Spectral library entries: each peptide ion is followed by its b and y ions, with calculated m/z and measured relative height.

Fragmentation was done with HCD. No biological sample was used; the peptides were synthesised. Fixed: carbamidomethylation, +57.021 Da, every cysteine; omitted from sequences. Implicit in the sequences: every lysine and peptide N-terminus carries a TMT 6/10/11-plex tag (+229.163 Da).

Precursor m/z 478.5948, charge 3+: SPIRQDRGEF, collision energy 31
  166.086 / 436 y1
  317.202 / 359 b1
  342.224 / 372 b4^2
  406.253 / 77 b5^2
  463.766 / 1000 b6^2
  508.251 / 462 y4
  527.339 / 244 b3
  559.291 / 154 y9^2
  623.278 / 154 y5
  751.337 / 333 y6

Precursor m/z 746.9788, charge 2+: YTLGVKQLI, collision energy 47
  132.102 / 30 y1
  393.234 / 1000 b1
  494.281 / 900 b2
  560.860 / 110 b6^2
  607.365 / 390 b3
  624.889 / 40 b7^2
  664.387 / 940 b4
  730.502 / 160 y4
  763.455 / 260 b5
  829.571 / 50 y5
  886.592 / 90 y6
  999.676 / 30 y7

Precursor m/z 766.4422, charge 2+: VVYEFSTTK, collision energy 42
  329.239 / 1000 b1
  376.276 / 260 y1
  428.307 / 510 b2
  477.323 / 170 y2
  578.371 / 100 y3
  591.370 / 180 b3
  665.403 / 120 y4
  720.413 / 210 b4
  812.472 / 80 y5
  867.481 / 50 b5
  941.514 / 40 y6
  954.513 / 30 b6
  1104.578 / 50 y7
  1203.646 / 30 y8

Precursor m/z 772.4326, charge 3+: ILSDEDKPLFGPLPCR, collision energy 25
  175.119 / 60 y1
  343.254 / 110 b1
  432.202 / 50 y3
  456.338 / 40 b2
  543.370 / 20 b3
  630.366 / 250 b7^2
  642.339 / 30 y5
  658.397 / 190 b4
  678.892 / 10 b8^2
  699.361 / 70 y6
  707.416 / 1000 y10^2
  735.434 / 90 b9^2
  764.929 / 90 y11^2
  787.440 / 40 b5
  808.969 / 110 b10^2
  829.450 / 290 y12^2
  837.479 / 70 b11^2
  846.429 / 40 y7
  886.006 / 10 b12^2
  886.964 / 10 y13^2
  902.467 / 380 b6
  930.480 / 50 y14^2
  942.548 / 140 b13^2
  959.513 / 10 y8
  987.022 / 110 y15^2
  1056.566 / 80 y9
  1071.089 / 40 b15^2

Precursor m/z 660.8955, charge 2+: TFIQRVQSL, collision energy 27
  132.102 / 50 y1
  219.134 / 240 y2
  331.218 / 610 b1
  347.193 / 210 y3
  438.269 / 420 b5^2
  478.286 / 240 b2
  487.803 / 190 b6^2
  551.832 / 1000 b7^2
  591.370 / 460 b3
  595.348 / 780 b8^2
  719.429 / 200 b4
  730.421 / 270 y6
  843.505 / 160 y7
  990.573 / 410 y8

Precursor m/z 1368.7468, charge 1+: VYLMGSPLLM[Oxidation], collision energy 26
  279.137 / 30 y2
  329.239 / 70 b1
  489.274 / 200 y4
  492.302 / 90 b2
  576.306 / 20 y5
  605.386 / 260 b3
  736.427 / 340 b4
  764.368 / 50 y7
  793.448 / 200 b5
  877.452 / 40 y8
  880.480 / 1000 b6
  1040.516 / 60 y9
  1090.617 / 370 b8
  1203.701 / 800 b9

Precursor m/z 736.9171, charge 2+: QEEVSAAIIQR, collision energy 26
  175.119 / 940 y1
  303.178 / 160 y2
  358.229 / 840 b1
  416.262 / 120 y3
  487.271 / 750 b2
  600.383 / 150 y5
  616.314 / 690 b3
  671.420 / 190 y6
  715.382 / 780 b4
  758.452 / 680 y7
  802.414 / 230 b5
  857.520 / 690 y8
  873.452 / 260 b6
  944.489 / 910 b7
  986.563 / 760 y9
  1057.573 / 1000 b8
  1115.605 / 960 y10
  1170.657 / 580 b9
  1298.715 / 500 b10

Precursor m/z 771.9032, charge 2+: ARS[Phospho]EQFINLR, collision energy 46
  175.119 / 1000 y1
  288.203 / 140 y2
  301.207 / 320 b1
  402.246 / 110 y3
  441.208 / 30 b5^2
  457.308 / 130 b2
  515.330 / 40 y4
  662.398 / 50 y5
  790.457 / 80 y6
  919.500 / 50 y7

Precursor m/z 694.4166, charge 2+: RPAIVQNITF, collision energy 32
  166.086 / 60 y1
  267.134 / 130 y2
  383.760 / 30 b5^2
  386.271 / 60 b1
  447.790 / 220 b6^2
  504.811 / 1000 b7^2
  554.361 / 10 b3
  561.353 / 390 b8^2
  611.877 / 240 b9^2
  667.445 / 60 b4
  766.514 / 80 b5
  894.572 / 130 b6
  1008.615 / 380 b7
  1121.699 / 80 b8

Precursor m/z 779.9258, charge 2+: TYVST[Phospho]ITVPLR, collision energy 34
  175.119 / 760 y1
  331.218 / 750 b1
  385.256 / 1000 y3
  484.324 / 430 y4
  494.281 / 620 b2
  585.372 / 390 y5
  593.350 / 650 b3
  680.382 / 280 b4
  698.456 / 610 y6

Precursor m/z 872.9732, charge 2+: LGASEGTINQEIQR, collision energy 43
  175.119 / 1000 y1
  303.178 / 240 y2
  343.254 / 690 b1
  400.276 / 640 b2
  416.262 / 390 y3
  471.313 / 500 b3
  545.304 / 150 y4
  558.345 / 360 b4
  673.363 / 170 y5
  687.387 / 360 b5
  744.409 / 450 b6
  787.406 / 160 y6
  845.457 / 710 b7
  900.490 / 110 y7
  958.541 / 160 b8
  1058.559 / 330 y9
  1072.584 / 210 b9
  1187.601 / 100 y10
  1200.642 / 120 b10
  1274.634 / 110 y11
  1345.671 / 70 y12
  1402.692 / 260 y13

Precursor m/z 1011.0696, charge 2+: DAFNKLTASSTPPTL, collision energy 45
  132.102 / 50 y1
  233.150 / 560 y2
  330.202 / 1000 y3
  345.197 / 660 b1
  416.234 / 320 b2
  427.255 / 980 y4
  563.303 / 230 b3
  624.871 / 310 b7^2
  660.390 / 230 b8^2
  677.346 / 290 b4
  703.906 / 180 b9^2
  747.422 / 60 b10^2
  1034.604 / 200 b5
  1147.688 / 100 b6
  1248.735 / 60 b7
  1319.772 / 40 b8
  1406.804 / 30 b9